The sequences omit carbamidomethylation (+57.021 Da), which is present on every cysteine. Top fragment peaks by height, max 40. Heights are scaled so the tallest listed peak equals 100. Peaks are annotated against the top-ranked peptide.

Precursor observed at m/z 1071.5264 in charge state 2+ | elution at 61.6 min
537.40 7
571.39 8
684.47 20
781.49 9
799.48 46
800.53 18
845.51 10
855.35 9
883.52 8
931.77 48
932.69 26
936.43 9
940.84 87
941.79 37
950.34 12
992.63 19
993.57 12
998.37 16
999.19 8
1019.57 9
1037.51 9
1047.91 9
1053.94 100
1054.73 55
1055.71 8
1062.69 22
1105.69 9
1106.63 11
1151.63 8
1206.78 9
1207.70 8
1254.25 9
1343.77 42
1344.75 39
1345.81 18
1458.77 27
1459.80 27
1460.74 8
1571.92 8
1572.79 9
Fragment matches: {"845.51": "y7", "992.63": "y8", "1105.69": "y9", "1206.78": "y10", "1343.77": "y11", "1458.77": "y12", "1571.92": "y13", "855.35": "y14^2+", "883.52": "y15^2+", "940.84": "y17^2+", "571.39": "b6", "684.47": "b7", "799.48": "b8", "936.43": "b9", "1037.51": "b10", "931.77": "y17-H2O^2+", "781.49": "b8-H2O", "1019.57": "b10-H2O", "1062.69": "precursor-H2O^2+", "800.53": "b8 M+1", "993.57": "y8 M+1", "1207.70": "y10 M+1", "1344.75": "y11 M+1", "1459.80": "y12 M+1", "1572.79": "y13 M+1"}
Candidates:
#1 FN[+0.9840]GGGHIN[+0.9840]HTIFWTNLSPK	strong
PTMs: deamidation on N2 and deamidation on N8 | Error: +2.4 ppm | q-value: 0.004 | Protein match: Superoxide dismutase [Mn], mitochondrial (Sod2, P09671)

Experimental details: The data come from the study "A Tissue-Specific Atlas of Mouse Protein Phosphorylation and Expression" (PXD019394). Sample species: Mus musculus. Conditions of this sample: run type: fraction series; material: brain; extract: whole proteome, in-gel tryptic digest; fraction: 11. Digestion: trypsin. The measurements used LTQ Orbitrap as the mass spectrometer and CID for fragmentation. Fragment m/z values are accurate only to about 0.5.